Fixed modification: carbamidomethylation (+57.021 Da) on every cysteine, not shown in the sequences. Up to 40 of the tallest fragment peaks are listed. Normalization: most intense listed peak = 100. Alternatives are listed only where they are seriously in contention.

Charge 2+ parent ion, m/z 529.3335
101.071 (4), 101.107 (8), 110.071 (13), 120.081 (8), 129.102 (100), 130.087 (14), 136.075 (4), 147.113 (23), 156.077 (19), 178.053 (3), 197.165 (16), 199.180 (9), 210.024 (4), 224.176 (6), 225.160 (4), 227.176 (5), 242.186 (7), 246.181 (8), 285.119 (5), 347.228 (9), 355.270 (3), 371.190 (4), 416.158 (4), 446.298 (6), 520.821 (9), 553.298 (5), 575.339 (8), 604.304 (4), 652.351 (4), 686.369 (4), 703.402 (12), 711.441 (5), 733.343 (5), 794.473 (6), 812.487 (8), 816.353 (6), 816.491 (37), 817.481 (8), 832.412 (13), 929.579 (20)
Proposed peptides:
1. KLLQEVTVK 99%
Chemical formula: C48H88N12O14 | Bond coverage: 7 of 8
Explained peaks: y1 +K 147.113, y2 +V 246.181, y3 +T 347.228, y4 +V 446.298, y5 +E 575.339, y6 +Q 703.402, b2 +KL 242.186, b3 +L 355.270, b6 +QEV 711.441, b7 +T 812.487, y1-H2O 129.102, y1-NH3 130.087, y6-NH3 686.369, b2-H2O 224.176, b2-NH3 225.160, b7-H2O 794.473, a1 101.107, precursor-NH3++ 520.821, int LL-CO 199.180, int LL 227.176, int LQE 371.190, imm. Q 101.071

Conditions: For digestion, trypsin was used. The spectra come from Q Exactive, and fragmentation was by HCD.